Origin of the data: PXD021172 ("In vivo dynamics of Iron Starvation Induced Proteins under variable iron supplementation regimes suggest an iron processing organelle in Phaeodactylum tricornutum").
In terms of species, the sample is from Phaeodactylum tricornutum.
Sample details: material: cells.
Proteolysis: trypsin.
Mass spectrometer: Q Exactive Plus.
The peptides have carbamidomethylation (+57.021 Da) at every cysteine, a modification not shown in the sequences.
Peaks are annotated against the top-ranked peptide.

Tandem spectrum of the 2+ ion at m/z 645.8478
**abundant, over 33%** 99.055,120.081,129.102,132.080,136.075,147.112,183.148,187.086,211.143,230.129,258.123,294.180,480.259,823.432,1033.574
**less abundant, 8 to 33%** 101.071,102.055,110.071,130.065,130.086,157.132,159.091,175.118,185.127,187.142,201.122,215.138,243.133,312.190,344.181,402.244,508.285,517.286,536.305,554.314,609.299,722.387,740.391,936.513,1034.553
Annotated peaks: [(147.112, "y1 +K"), (294.180, "y2 +F"), (480.259, "y3 +W"), (609.299, "y4 +E"), (722.387, "y5 +I"), (823.432, "y6 +T"), (936.513, "y7 +L"), (1033.574, "y8 +P"), (517.286, "y8^2+"), (258.123, "b2 +AW"), (129.102, "y1-H2O"), (130.086, "y1-NH3"), (508.285, "y8-H2O^2+"), (230.129, "a2"), (183.148, "internal PL-CO"), (187.142, "internal LT-CO"), (211.143, "internal PL"), (215.138, "internal LT"), (243.133, "internal IE"), (312.190, "internal PLT"), (344.181, "internal TIE"), (554.314, "internal PLTIE"), (740.391, "internal PLTIEW"), (102.055, "imm. E"), (120.081, "imm. F"), (159.091, "imm. W")]
Likeliest peptide: AWPLTIEWFK (99%)
Molecular formula: C66H91N13O14 | Monoisotopic mass: 1289.6808 Da | Matched intensity: 68% | Cleavages seen: 8 of 9 | Organism: Phaeodactylum tricornutum